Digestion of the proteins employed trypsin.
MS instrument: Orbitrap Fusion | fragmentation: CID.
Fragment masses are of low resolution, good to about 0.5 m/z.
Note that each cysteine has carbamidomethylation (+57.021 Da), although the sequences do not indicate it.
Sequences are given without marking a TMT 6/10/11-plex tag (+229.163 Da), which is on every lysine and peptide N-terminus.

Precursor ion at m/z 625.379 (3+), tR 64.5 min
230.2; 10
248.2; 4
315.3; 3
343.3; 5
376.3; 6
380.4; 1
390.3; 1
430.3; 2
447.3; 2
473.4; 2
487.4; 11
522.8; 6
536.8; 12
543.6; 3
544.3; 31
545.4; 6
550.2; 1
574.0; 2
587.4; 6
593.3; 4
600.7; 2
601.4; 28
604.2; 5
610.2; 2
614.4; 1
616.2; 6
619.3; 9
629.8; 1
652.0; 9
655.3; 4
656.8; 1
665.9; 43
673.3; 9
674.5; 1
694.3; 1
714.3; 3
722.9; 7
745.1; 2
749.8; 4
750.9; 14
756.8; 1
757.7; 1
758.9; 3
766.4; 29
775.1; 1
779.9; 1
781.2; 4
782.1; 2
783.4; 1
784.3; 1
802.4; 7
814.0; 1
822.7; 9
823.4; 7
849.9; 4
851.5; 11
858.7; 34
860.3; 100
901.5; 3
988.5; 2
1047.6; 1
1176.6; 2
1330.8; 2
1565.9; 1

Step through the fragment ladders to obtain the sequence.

Precursor: m/z 625.379; charge: 3+; neutral mass: 1873.115 Da.

y ladder as read from the C-terminus, with water plus a proton (19.018) as the base:
y1 376.3: +357.3 = K(+229.16)
y2 447.3: +71.0 = A
y3 544.3: +97.0 = P
y4 673.3: +129.0 = E
y5 802.4: +129.1 = E
y6 901.5: +99.1 = V
Remainder from the last y ion to MH+: 972.6 = an unassigned stretch

b-ion series, N-terminus onward, starting at 1.007 (a proton):
b1 343.3: +342.3 = L/I with the terminal +229.16
b 616.2: +272.9 = maybe C(+57.02) + L/I, or S + W; order not shown
b 1330.8: +714.6 = a gap consistent with K(+229.16) + K(+229.16)
Going from the last b ion to the whole peptide (MH+ minus water): 525.3 = an unassigned stretch

Joining the ladders at b 616.2 and y 901.5: 357.4 = K(+229.16)

Reading, N- to C-terminus: L[272.9 Da]KVEEPAK (unresolved stretches are given as masses). Any L could be I.

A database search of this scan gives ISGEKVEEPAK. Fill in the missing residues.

SGE weighs 273.096, for the gap of 272.9.
Whole peptide: calculated 1873.113 Da, measured 1873.115.

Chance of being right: 99%
Fragment matches:
m/z 315.3: a1
m/z 343.3: b1
m/z 376.3: y1
m/z 447.3: y2
m/z 487.4: b3 or b5^2+
m/z 536.8: b6^2+
m/z 544.3: y3
m/z 545.4: y3 M+1
m/z 601.4: b7^2+
m/z 616.2: b4
m/z 619.3: parent-18^3+
m/z 655.3: y4-18
m/z 665.9: b8^2+
m/z 673.3: y4
m/z 674.5: y4 M+1
m/z 722.9: y9^2+
m/z 749.8: b10^2+
m/z 766.4: y10^2+
m/z 802.4: y5
m/z 901.5: y6
m/z 1330.8: b8